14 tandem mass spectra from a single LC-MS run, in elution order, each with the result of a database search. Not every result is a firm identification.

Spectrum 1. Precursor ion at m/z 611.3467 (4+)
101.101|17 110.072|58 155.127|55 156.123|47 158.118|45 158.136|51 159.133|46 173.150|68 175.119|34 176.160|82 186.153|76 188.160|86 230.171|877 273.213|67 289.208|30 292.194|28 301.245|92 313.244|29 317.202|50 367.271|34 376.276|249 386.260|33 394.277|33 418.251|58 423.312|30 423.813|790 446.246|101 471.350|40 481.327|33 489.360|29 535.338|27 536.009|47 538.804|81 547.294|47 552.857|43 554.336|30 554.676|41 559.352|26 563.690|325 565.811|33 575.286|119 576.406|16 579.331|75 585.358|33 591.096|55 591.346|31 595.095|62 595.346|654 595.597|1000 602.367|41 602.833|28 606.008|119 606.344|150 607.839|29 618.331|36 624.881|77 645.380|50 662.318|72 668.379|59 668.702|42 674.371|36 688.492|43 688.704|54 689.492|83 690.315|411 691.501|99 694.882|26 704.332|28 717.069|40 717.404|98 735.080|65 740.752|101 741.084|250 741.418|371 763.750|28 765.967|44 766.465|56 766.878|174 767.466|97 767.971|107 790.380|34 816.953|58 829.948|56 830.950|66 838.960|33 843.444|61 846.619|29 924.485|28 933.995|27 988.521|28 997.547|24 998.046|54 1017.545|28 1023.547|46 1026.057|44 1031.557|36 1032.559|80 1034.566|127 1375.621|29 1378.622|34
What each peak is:
- y1+ +K(tmt), 376.276
- y2++ +K(tmt), 367.271
- y3+ +L, 846.619
- y3++, 423.813
- y4++ +D, 481.327
- y5++ +E(me), 552.857
- y7++ +GS, 624.881
- y8+++ +K(tmt), 536.009
- b1+ +(tmt)-S, 317.202
- b2+ +E, 446.246
- b3+ +E, 575.286
- b4+ +D, 690.315
- a1+, 289.208
- a2+, 418.251
- a3+, 547.294
- a4+, 662.318
- p-CH4SO++++, 595.346
- internal K(tmt)GSE(me), 645.380
- whole tag, 230.171
- p-CH4SO++++ isotope, 595.597
Assignment: (tmt)-SEEDM(ox)K(tmt)GSE(me)DLK(tmt)K(tmt) (fairly confident)

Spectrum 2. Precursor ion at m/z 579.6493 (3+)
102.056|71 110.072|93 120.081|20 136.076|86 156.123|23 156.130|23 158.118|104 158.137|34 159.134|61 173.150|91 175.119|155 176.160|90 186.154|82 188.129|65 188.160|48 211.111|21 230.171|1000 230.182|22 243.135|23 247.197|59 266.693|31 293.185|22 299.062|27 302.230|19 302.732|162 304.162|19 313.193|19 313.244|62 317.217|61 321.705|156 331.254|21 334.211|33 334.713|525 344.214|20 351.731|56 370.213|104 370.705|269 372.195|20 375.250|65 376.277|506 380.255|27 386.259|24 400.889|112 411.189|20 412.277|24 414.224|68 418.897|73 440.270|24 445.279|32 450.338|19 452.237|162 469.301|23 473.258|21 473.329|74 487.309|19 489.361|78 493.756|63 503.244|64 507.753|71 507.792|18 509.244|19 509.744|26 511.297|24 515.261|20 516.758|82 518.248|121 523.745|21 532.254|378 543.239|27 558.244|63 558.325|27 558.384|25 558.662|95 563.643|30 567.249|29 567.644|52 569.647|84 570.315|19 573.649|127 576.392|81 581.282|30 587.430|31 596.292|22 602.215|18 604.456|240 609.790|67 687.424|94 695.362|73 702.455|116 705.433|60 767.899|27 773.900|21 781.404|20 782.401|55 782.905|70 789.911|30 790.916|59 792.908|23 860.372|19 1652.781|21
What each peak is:
- y1+ +K(tmt), 376.277
- y2+ +I, 489.361
- y3+ +S, 576.392
- y4+ +E, 705.433
- y6++ +YE(ca), 518.248
- b1+ +(tmt)-K(tmt), 587.430
- b2+ +D, 702.455
- b2++, 351.731
- b4++ +YE(ca), 516.758
- b5++ +E, 581.282
- y3-H2O+, 558.384
- y4-H2O+, 687.424
- y4-H2O++, 344.214
- y6-H2O++, 509.244
- y7-NH3++, 567.249
- b4-H2O++, 507.753
- p-H2O+++, 573.649
- immonium E, 102.056
- immonium Y, 136.076
- whole tag, 230.171
Assignment: (tmt)-K(tmt)DYEESIK(tmt), carrying a calcium ion in place of two protons (+37.947 Da) at an undetermined site (fairly confident)

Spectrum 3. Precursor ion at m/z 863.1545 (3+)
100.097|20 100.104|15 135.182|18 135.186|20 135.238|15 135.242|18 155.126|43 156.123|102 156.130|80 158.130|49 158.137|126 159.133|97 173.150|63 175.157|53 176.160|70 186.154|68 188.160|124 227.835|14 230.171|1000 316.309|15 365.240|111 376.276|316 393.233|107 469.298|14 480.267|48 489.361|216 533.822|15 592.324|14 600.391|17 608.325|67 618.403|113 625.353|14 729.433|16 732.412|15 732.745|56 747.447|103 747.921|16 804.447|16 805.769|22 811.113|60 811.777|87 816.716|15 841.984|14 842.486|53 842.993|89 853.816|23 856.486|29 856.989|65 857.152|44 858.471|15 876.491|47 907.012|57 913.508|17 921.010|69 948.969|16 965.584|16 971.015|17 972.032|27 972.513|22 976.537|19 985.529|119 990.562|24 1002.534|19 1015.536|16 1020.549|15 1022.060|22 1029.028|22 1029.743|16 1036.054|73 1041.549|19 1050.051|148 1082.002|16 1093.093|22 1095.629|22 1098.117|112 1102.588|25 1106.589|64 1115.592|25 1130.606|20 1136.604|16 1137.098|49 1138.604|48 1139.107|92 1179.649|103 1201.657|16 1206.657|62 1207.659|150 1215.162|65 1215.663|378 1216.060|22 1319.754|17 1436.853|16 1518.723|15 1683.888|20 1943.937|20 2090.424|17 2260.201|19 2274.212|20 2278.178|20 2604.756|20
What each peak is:
- y1+ +K(tmt), 376.276
- y2+ +I, 489.361
- y3+ +E, 618.403
- y4+ +E, 747.447
- y5+ +E, 876.491
- y10++, 990.562
- y12++ +SQ, 1098.117
- y12+++, 732.412
- b1+ +(tmt)-Y, 393.233
- b2+ +S, 480.267
- b3+ +Q, 608.325
- b4+ +K(tmt), 965.584
- b8++, 856.486
- b9++ +E, 921.010
- b10++ +E, 985.529
- b11++ +E, 1050.051
- b12++ +I, 1106.589
- y3-H2O+, 600.391
- y4-H2O+, 729.433
- y5-H2O+, 858.471
- a1+, 365.240
- p-H2O+++, 857.152
- whole tag, 230.171
Assignment: (tmt)-YSQK(tmt)ED(-h2o)K(tmt)YEEEIK(tmt) (leaning); or (tmt)-YSQK(tmt)E(-h2o)DK(tmt)YEEEIK(tmt) (doubtful)

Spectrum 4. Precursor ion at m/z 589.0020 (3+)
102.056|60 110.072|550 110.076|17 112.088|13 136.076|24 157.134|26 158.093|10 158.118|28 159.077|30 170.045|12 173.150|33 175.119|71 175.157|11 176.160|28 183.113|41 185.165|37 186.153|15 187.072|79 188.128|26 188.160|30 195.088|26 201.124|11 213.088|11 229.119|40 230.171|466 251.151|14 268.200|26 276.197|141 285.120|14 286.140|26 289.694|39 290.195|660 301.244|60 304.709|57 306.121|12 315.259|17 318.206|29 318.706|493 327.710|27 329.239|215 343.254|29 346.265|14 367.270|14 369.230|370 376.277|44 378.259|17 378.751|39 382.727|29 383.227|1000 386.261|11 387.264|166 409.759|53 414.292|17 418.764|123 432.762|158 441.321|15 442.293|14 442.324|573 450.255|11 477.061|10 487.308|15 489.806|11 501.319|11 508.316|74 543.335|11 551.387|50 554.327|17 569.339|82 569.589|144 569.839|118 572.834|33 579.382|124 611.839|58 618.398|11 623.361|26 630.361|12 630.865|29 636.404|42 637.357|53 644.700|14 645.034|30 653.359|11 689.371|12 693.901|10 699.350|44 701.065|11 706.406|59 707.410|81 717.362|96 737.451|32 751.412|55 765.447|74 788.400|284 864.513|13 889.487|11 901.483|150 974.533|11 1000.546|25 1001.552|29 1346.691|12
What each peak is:
- y4+, 717.362
- y5+ +A, 788.400
- y6+ +I, 901.483
- y7+ +V, 1000.546
- b1+ +(tmt)-V, 329.239
- b2+ +L, 442.324
- b3+ +H, 579.382
- b3++, 290.195
- b4+ +G, 636.404
- b4++, 318.706
- b5+ +E, 765.447
- b5++, 383.227
- b6+ +V, 864.513
- b6++, 432.762
- y4-H2O+, 699.350
- b4-H2O+, 618.398
- a1+, 301.244
- a3+, 551.387
- a5+, 737.451
- internal GE-CO, 159.077
- internal GE, 187.072
- internal HG, 195.088
- internal EV-CO, 201.124
- internal EV, 229.119
- internal LH, 251.151
- internal GEV, 286.140
- internal EK(tmt), 487.308
- immonium E, 102.056
- immonium H, 110.072
- whole tag, 230.171
- y7+ isotope, 1001.552
Assignment: (tmt)-VLHGEVIAEK(tmt)D(-h2o)D (tentative); or (tmt)-VLHGEVIAEK(tmt)DD(-h2o) (tentative); or (tmt)-VLHGEVIAE(-h2o)K(tmt)DD (doubtful)

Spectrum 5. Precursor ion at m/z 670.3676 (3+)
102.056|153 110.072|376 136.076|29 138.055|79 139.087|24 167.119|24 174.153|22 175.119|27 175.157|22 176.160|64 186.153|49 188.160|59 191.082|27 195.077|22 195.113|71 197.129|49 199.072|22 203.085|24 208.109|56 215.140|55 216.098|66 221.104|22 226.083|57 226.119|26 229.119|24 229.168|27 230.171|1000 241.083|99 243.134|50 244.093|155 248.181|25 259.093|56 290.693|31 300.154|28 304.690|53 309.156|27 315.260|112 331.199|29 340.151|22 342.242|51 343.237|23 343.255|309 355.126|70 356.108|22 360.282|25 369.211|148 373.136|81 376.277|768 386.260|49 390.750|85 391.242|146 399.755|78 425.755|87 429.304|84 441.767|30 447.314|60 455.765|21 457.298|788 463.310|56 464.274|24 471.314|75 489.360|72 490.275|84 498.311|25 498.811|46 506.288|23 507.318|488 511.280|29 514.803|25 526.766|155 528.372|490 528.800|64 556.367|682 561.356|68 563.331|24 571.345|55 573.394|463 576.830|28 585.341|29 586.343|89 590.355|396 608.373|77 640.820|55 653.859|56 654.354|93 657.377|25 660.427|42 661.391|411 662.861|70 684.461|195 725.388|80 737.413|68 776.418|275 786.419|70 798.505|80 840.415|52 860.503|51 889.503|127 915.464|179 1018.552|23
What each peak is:
- y1+ +K(tmt), 376.277
- y2+ +M, 507.318
- y3+ +M(ox), 654.354
- y4+ +A, 725.388
- y5+ +D, 840.415
- b4+, 684.461
- b5+ +N, 798.505
- b5++, 399.755
- b6++ +E, 464.274
- b7++ +E, 528.800
- b8++ +L, 585.341
- y3-CH4SO+, 590.355
- y4-CH4SO+, 661.391
- y5-CH4SO+, 776.418
- y6-CH4SO+, 889.503
- y7-CH4SO+, 1018.552
- b5-H2O++, 390.750
- b5-NH3++, 391.242
- b6-NH3++, 455.765
- b8-NH3++, 576.830
- immonium E, 102.056
- whole tag, 230.171
Assignment: LNVK(tmt)NEELDAM(ox)MK(tmt) (confident)

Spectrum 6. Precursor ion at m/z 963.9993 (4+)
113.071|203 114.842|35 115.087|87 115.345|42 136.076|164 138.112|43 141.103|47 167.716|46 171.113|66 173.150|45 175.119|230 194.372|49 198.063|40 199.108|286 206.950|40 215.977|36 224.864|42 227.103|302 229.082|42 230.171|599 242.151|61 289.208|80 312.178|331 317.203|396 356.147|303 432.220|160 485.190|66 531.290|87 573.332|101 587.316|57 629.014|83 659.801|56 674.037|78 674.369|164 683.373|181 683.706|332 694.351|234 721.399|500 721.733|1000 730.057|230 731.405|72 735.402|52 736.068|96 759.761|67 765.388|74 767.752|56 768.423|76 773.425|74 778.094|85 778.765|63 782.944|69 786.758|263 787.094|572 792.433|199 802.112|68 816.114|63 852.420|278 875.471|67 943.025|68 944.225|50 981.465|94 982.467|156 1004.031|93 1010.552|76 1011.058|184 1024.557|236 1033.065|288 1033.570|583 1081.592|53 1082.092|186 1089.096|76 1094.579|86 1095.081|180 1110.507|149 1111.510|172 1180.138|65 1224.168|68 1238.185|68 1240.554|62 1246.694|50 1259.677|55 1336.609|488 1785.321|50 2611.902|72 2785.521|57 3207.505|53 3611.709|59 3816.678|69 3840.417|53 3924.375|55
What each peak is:
- y1+ +R, 175.119
- y4+ +AGE, 432.220
- y5+ +V, 531.290
- y6+ +Y, 694.351
- y7+ +A, 765.388
- y8+ +S, 852.420
- y9+ +E, 981.465
- y10+ +E, 1110.507
- y12+ +PE, 1336.609
- b1+ +(tmt)-S, 317.203
- b7++, 573.332
- b15++, 943.025
- b15+++, 629.014
- b16++ +Y, 1024.557
- b16+++, 683.373
- b17+++ +R, 735.402
- y12-H2O++, 659.801
- a1+, 289.208
- internal LGA, 242.151
- internal PEE, 356.147
- internal PEEE, 485.190
- immonium Y, 136.076
- whole tag, 230.171
- b16+++ isotope, 683.706
- y9+ isotope, 982.467
- y10+ isotope, 1111.510
Assignment: (tmt)-SPGETSK(tmt)PRPFAGGGYRLGAAPEEESAYVAGER selected as M+1 (fairly confident)

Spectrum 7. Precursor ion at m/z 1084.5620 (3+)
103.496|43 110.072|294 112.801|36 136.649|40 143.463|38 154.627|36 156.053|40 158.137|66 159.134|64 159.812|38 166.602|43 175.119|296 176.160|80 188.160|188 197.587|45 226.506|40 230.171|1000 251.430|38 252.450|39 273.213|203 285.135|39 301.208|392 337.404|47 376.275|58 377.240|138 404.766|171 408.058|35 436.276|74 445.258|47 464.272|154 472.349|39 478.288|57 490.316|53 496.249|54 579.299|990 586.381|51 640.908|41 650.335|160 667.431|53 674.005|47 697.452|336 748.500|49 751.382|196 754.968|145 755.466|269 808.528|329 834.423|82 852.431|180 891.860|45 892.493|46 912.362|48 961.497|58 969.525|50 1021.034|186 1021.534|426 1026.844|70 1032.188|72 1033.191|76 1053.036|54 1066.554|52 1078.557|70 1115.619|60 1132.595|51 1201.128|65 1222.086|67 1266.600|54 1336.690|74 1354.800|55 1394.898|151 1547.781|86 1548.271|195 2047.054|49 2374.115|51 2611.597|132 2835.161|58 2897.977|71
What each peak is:
- y1+ +R, 175.119
- y4+ +IYK(tmt), 808.528
- y4++, 404.766
- y6++ +K(tmt)D, 640.908
- y7++ +I, 697.452
- y8++ +D, 754.968
- y10++ +C(cam)D, 892.493
- y18++, 1336.690
- b1+ +(tmt)-A, 301.208
- b2+ +Y, 464.272
- b3+ +D, 579.299
- b4+ +A, 650.335
- b5+ +T, 751.382
- b6+ +T, 852.431
- b17++, 1222.086
- b6-H2O+, 834.423
- a1+, 273.213
- a2+, 436.276
- p-NH3+++, 1078.557
- internal HF, 285.135
- internal DIK(tmt), 586.381
- immonium H, 110.072
- whole tag, 230.171
- y8++ isotope, 755.466
Assignment: (tmt)-AYDATTHFETTC(cam)DDIK(tmt)DIYK(tmt)R selected as M+1 (confident)

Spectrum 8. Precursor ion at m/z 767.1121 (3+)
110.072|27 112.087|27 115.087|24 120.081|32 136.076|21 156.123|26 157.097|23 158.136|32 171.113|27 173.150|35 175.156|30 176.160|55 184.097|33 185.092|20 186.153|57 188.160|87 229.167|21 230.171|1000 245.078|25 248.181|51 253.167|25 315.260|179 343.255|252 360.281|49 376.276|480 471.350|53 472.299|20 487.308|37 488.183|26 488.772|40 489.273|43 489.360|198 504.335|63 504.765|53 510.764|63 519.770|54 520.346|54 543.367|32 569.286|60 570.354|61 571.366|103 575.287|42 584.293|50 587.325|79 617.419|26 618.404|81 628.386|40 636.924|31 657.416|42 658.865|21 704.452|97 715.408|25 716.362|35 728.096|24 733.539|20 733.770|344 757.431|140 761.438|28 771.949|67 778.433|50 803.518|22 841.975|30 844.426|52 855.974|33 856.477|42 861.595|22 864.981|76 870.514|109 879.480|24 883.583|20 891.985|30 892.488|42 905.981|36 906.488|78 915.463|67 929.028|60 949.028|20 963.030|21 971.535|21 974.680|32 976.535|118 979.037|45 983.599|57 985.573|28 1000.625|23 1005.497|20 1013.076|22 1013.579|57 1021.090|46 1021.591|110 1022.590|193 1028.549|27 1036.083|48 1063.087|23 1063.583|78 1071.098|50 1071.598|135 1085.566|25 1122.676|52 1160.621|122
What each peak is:
- y1+ +K(tmt), 376.276
- y2+ +I, 489.360
- y3+ +E, 618.404
- y4+ +C(cam), 778.433
- y5+ +T, 879.480
- y6+ +P, 976.535
- y6++, 488.772
- y8+ +PS, 1160.621
- y9++ +R, 658.865
- y10++ +L, 715.408
- y11++ +L, 771.949
- y13++ +GE, 864.981
- y14++ +K(succ), 979.037
- b1+ +(tmt)-L, 343.255
- b2+ +K(succ), 571.366
- b3+ +G, 628.386
- b4+ +E, 757.431
- b5+ +L, 870.514
- b6+ +L, 983.599
- b7++ +R, 570.354
- b13++, 905.981
- y2-H2O+, 471.350
- y13-H2O++, 855.974
- b7-NH3+, 1122.676
- a1+, 315.260
- a2+, 543.367
- internal PTC(cam)E, 488.183
- immonium R-NH3, 112.087
- whole tag, 230.171
- y6++ isotope, 489.273
- y13-H2O++ isotope, 856.477
Assignment: (tmt)-LK(succ)GELLRPSPTC(cam)EIK(tmt) (fairly confident)

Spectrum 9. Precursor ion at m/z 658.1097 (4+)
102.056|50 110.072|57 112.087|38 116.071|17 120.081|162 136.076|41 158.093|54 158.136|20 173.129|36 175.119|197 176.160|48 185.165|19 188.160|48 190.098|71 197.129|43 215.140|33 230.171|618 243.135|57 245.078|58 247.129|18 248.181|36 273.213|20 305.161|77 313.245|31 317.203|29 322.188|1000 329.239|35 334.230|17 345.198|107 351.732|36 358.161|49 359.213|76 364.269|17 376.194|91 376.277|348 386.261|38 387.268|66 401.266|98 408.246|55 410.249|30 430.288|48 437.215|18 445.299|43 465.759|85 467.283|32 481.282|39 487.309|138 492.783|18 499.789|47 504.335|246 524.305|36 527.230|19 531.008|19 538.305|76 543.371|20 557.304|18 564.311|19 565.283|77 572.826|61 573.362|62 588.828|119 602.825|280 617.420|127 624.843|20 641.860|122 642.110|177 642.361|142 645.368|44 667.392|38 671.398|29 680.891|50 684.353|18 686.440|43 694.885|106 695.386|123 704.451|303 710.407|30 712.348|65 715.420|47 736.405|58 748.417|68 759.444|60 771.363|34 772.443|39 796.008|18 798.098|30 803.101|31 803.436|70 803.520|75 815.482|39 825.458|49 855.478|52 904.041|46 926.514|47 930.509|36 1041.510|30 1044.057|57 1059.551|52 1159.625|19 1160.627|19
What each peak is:
- y1+ +R, 175.119
- y2+ +F, 322.188
- y3+ +D, 437.215
- b1+ +(tmt)-D, 345.198
- b2++ +K(tmt), 351.732
- b3++ +V, 401.266
- b4++ +C(cam), 481.282
- b5++ +N, 538.305
- b6++ +E, 602.825
- b8++ +LA, 694.885
- y1-NH3+, 158.093
- y2-NH3+, 305.161
- a1+, 317.203
- p-CH4SO++++, 641.860
- immonium E, 102.056
- immonium R-NH3, 112.087
- immonium F, 120.081
- whole tag, 230.171
- p-CH4SO++++ isotope, 642.110
- p-CH4SO++++ 2nd isotope, 642.361
- b8++ isotope, 695.386
Assignment: (tmt)-DK(tmt)VC(cam)NELAM(ox)LGK(tmt)EDFR selected as M+1 (confident)

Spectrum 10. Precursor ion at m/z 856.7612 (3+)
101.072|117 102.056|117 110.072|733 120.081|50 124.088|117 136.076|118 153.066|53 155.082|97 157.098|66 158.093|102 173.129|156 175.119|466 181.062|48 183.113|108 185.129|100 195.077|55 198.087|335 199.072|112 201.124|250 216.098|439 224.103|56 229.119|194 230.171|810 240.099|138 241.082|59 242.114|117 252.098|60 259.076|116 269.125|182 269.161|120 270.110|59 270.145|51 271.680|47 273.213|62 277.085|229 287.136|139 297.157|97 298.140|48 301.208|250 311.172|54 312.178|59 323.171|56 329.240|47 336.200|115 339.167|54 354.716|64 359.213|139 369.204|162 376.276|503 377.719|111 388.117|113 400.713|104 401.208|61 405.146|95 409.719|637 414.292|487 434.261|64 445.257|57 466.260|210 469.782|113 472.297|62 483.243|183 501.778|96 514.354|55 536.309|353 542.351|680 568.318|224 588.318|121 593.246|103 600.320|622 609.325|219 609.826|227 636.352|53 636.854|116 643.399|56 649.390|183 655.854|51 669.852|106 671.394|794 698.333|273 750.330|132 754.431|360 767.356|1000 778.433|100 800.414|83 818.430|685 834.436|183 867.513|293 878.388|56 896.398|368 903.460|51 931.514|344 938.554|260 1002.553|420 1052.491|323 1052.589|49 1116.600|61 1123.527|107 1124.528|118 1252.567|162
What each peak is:
- y1+ +R, 175.119
- y2+ +H, 312.178
- y3+ +G, 369.204
- y5+ +GG, 483.243
- y7+ +SQ, 698.333
- y8+ +S(-h2o), 767.356
- y9+ +E, 896.398
- y11+ +GV, 1052.491
- y12+ +A, 1123.527
- y13+ +E, 1252.567
- b1+ +(tmt)-A, 301.208
- b2+ +L, 414.292
- b3+ +Q, 542.351
- b4+ +E, 671.394
- b5+ +M(ox), 818.430
- b6+ +L, 931.514
- b7+ +A, 1002.553
- b8+ +N, 1116.600
- y1-NH3+, 158.093
- y8-NH3+, 750.330
- y9-H2O+, 878.388
- b5-CH4SO+, 754.431
- b5-H2O+, 800.414
- b6-CH4SO+, 867.513
- b7-CH4SO+, 938.554
- b8-CH4SO+, 1052.589
- a1+, 273.213
- a3+, 514.354
- a4+, 643.399
- internal GV, 157.098
- internal TV-CO, 173.129
- internal ES(-h2o)-H2O, 181.062
- internal TV-H2O, 183.113
- internal LA, 185.129
- internal NT-H2O, 198.087
- internal ES(-h2o), 199.072
- internal TV, 201.124
- internal NT, 216.098
- internal VE, 229.119
- internal EM(ox)-H2O, 259.076
- internal ANT-H2O, 269.125
- internal EM(ox), 277.085
- internal ANT, 287.136
- internal VES(-h2o), 298.140
- internal QEM(ox), 405.146
- immonium Q, 101.072
- immonium E, 102.056
- immonium H, 110.072
- whole tag, 230.171
- y12+ isotope, 1124.528
Assignment: (tmt)-ALQEM(ox)LANTVEAGVES(-h2o)SQGGGHR (fairly confident)

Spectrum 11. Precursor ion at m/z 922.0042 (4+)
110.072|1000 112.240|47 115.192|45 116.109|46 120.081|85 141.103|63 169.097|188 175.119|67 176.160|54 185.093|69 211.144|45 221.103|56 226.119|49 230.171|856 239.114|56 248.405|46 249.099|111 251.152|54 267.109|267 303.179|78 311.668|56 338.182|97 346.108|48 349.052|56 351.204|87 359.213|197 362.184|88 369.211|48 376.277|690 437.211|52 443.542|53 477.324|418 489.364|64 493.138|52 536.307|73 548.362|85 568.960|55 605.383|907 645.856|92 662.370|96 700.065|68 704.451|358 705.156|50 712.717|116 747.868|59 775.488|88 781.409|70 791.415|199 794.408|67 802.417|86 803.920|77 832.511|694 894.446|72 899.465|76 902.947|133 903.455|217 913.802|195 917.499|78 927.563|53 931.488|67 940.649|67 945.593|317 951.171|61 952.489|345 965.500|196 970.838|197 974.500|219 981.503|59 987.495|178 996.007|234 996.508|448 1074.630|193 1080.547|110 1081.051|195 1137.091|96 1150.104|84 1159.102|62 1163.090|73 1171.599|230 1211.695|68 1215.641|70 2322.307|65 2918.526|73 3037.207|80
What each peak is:
- y1+ +K(tmt), 376.277
- y2+ +T, 477.324
- y3+ +A, 548.362
- y4+ +G, 605.383
- y5+ +V, 704.451
- y6+ +A, 775.488
- y7+ +G, 832.511
- y8+ +I, 945.593
- y9+ +E, 1074.630
- y10+ +H, 1211.695
- b1+ +(tmt)-E, 359.213
- b4+ +FGV, 662.370
- b5+ +E, 791.415
- b14++, 902.947
- b15++ +V, 952.489
- b16++ +S, 996.007
- b24+++, 951.171
- b14-NH3++, 894.446
- b16-NH3++, 987.495
- b20-NH3++, 1171.599
- internal PA-CO, 141.103
- internal PA, 169.097
- internal SP, 185.093
- internal HE-CO, 239.114
- internal HE-H2O, 249.099
- internal IH, 251.152
- internal HE, 267.109
- internal SIH, 338.182
- internal SPAI, 369.211
- immonium H, 110.072
- immonium F, 120.081
- whole tag, 230.171
- b14++ isotope, 903.455
- b16++ isotope, 996.508
Assignment: (tmt)-EFGVERSVRPTDSN(deam)VSPAISIHEIGAVGATK(tmt) selected as M+2 (fairly confident)

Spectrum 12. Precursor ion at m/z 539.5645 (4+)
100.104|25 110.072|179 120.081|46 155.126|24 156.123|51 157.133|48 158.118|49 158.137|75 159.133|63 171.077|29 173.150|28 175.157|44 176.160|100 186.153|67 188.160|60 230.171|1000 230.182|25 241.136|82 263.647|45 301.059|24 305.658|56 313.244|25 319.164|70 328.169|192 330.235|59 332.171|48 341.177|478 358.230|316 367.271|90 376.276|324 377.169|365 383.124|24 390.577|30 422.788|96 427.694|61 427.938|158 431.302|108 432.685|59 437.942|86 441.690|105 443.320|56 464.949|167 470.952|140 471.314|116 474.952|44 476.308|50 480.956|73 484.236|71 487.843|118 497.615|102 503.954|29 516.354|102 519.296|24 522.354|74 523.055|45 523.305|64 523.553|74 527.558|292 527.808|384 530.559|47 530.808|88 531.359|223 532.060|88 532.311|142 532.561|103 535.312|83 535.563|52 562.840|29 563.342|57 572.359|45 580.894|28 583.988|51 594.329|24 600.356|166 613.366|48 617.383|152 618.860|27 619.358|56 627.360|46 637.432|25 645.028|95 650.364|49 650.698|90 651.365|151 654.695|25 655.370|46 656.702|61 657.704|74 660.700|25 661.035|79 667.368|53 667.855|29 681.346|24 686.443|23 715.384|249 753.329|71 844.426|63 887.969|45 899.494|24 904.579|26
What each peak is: none made
Assignment: no confident match

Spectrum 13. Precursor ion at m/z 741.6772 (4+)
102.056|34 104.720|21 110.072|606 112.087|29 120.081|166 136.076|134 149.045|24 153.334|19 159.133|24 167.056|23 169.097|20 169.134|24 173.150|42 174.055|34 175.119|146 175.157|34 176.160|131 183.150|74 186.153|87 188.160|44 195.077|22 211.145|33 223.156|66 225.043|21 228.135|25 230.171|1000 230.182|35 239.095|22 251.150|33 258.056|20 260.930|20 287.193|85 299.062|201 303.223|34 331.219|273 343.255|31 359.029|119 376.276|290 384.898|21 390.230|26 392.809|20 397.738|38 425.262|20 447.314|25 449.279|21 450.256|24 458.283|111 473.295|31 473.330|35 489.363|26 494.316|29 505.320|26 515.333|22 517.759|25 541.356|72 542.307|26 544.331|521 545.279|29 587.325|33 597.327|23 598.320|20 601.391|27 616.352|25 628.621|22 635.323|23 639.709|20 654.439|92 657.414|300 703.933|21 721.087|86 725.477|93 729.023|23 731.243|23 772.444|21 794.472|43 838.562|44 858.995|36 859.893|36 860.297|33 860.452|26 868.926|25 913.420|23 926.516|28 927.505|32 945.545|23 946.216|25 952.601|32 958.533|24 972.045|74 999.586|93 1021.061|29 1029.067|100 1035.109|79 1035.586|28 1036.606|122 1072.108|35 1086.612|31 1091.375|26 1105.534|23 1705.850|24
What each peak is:
- y1+ +K(tmt), 376.276
- y2+ +D(-h2o), 473.295
- y3+ +A, 544.331
- y4+ +I, 657.414
- y5+ +H, 794.472
- y5++, 397.738
- b1+ +(tmt)-T, 331.219
- b3+ +PI, 541.356
- b4+ +L, 654.439
- b5+ +A, 725.477
- b6+ +I, 838.562
- b7+ +N, 952.601
- b14++, 858.995
- b16++ +PE, 972.045
- b17++ +N, 1029.067
- a1+, 303.223
- immonium E, 102.056
- immonium H, 110.072
- immonium R-NH3, 112.087
- whole tag, 230.171
Assignment: (tmt)-TPILAINPIDRPGEPENLHIAD(-h2o)K(tmt) (fairly confident)

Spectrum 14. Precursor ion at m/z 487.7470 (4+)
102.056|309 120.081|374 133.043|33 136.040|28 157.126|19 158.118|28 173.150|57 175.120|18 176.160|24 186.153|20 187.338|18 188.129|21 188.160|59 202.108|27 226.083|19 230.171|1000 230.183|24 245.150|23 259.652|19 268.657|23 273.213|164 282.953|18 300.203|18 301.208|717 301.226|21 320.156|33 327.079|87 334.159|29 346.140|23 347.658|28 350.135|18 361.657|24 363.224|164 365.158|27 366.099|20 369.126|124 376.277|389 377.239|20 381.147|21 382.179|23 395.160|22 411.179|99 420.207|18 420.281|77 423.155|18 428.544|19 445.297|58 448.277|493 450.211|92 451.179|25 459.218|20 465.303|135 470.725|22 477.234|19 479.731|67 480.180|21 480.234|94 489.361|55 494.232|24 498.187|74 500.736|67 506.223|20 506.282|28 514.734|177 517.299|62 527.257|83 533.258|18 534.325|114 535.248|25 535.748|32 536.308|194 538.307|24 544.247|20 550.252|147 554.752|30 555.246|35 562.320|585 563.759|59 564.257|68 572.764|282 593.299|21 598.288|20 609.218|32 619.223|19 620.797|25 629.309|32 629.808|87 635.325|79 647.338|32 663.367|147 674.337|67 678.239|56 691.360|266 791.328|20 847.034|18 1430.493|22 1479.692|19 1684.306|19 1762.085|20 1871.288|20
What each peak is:
- y1+ +K(tmt), 376.277
- y2+ +C(cam), 536.308
- y2++, 268.657
- y6++, 479.731
- y7++ +E, 544.247
- y8++ +G, 572.764
- y9++ +L, 629.309
- b1+ +(tmt)-A, 301.208
- b2+ +F, 448.277
- b3+ +N, 562.320
- b4+ +E, 691.360
- y6-H2O++, 470.725
- y7-H2O++, 535.248
- y8-H2O++, 563.759
- y9-NH3++, 620.797
- b4-NH3+, 674.337
- a1+, 273.213
- a2+, 420.281
- a3+, 534.325
- a4+, 663.367
- internal ALAE(ca), 423.155
- immonium E, 102.056
- immonium F, 120.081
- immonium C(cam), 133.043
- whole tag, 230.171
- y7-H2O++ isotope, 535.748
- y8-H2O++ isotope, 564.257
Assignment: (tmt)-AFNELGEALAEC(cam)K(tmt) with a calcium ion in place of two protons (+37.947 Da); the site is not settled (fairly confident)

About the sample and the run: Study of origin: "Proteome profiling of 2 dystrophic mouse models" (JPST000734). The sample was prepared from Mus musculus. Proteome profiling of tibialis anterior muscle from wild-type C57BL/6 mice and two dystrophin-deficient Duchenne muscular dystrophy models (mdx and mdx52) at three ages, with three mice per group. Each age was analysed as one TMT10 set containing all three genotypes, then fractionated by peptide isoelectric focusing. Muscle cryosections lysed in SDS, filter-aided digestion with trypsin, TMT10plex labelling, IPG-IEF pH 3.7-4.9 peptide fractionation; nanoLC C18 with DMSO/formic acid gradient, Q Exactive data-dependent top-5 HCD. The sample: strain: C57BL/6 background; material: tibialis anterior muscle; health: mixed: healthy and Duchenne muscular dystrophy models; time: 80 weeks of age; multiplexed genotypes: wild type, mdx, mdx52 (3 mice each); fraction: IEF fraction 66. Digest: trypsin. Spectra from Q Exactive, fragmentation method HCD.